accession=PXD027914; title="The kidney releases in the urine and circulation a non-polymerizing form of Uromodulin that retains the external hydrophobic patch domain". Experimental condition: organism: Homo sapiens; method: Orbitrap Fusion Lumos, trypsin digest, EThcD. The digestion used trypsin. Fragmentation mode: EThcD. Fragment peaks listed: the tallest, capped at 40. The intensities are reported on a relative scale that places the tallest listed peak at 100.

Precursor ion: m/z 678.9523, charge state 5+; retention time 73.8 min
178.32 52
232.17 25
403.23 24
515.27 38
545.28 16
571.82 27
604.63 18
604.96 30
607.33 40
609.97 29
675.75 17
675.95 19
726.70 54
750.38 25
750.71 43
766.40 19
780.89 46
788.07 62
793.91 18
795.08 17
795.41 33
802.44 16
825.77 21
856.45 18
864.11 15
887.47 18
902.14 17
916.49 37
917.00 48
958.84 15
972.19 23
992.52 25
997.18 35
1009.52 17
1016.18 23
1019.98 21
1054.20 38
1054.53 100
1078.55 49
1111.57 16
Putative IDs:
* LTNGTVAAGMIIAPPVGHGGAAQHGSLAHVATEER (confident)
PTMs: none
Chemical formula: C145H236N46O46S
Theoretical neutral mass: 3389.7263 Da
Error: -0.3 ppm
Order not shown by the fragments: L1-T2, T5-G9, P14-G17, H18-G19, A21-S26, L27-A28, V30-A31
Labelled peaks:
ion	m/z
c2	232.17
c4	403.23
y16+++	545.28
z18+++	604.63
z18+++ 13C	604.96
y18+++	609.97
y22+++	726.70
y23+++	750.38
y23+++ 13C	750.71
z15++	780.89
y24+++	788.07
c26+++	795.08
c26+++ 13C	795.41
c9	802.44
y25+++	825.77
c28+++	856.45
z26+++	864.11
c29+++	902.14
c20++	916.49
c20++ 13C	917.00
c31+++	958.84
c32+++	992.52
z31+++	997.18
z9	1009.52
z32+++	1016.18
z33+++	1054.20
z33+++ 13C	1054.53
c34+++	1078.55